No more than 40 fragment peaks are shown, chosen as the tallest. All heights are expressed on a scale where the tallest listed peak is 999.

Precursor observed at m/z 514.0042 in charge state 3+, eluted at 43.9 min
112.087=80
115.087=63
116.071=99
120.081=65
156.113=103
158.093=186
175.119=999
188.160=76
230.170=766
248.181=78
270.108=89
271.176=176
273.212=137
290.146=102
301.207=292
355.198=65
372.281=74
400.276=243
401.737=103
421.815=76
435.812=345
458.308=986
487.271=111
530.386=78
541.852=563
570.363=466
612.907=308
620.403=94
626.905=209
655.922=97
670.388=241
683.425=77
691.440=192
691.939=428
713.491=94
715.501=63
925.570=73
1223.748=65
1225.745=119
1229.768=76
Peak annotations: y1 at 175.12; y4 at 458.31; y6 at 670.39; y9++ at 620.40; b1 at 301.21; b2 at 400.28; b4++ at 435.81; b6++ at 541.85; b7++ at 570.36; b8++ at 626.91; y1-NH3 at 158.09; y2-NH3 at 271.18; a1 at 273.21; a2 at 372.28; PDG internal at 270.11; LK[+229.1629]PD internal at 683.43; imm. R-NH3 at 112.09; whole tag at 230.17
Match: [+229.1629]-AVLK[+229.1629]PDGIIR [99%]
Elemental formula: C65[13C]8H128N16[15N]2O17
Monoisotopic mass: 1538.9914 Da
Bonds covered: 7 of 9
Protein match: Methylase involved in ubiquinone/menaquinone biosynthesis-like (Synpcc7942_0046, Q31S91)
Protein's organism: Synechococcus elongatus
Residues whose order the peaks leave open: L3-K4, P5-D6

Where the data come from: Species sampled: Synechococcus elongatus PCC 7942 = FACHB-805. Sample conditions: strain: PCC 7942. Protease for the digest: trypsin. Spectra from Q Exactive HF.